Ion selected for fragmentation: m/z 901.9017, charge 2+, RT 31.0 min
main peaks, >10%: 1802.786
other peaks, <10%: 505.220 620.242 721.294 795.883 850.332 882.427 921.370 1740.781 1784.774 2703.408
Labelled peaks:
505.220 b4
620.242 b5
721.294 b12²⁺
850.332 b7
882.427 y7
921.370 b8
1802.786 precursor
Matches:
#1 HGYFDETAYQQTQSK | strong, 90%
PTMs: none
Molecular formula: C79H111N21O28
Theoretical neutral mass: 1801.7907 Da
Bonds covered: 5 of 14
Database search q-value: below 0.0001
Observed mass: 1801.789 Da

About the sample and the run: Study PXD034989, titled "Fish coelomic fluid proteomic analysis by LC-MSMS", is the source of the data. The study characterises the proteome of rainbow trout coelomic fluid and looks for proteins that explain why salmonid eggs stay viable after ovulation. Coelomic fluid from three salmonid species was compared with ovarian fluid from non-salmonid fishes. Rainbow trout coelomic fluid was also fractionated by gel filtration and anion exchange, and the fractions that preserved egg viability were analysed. The peptides come from proteins digested with trypsin. The mass spectrometer was timsTOF Pro.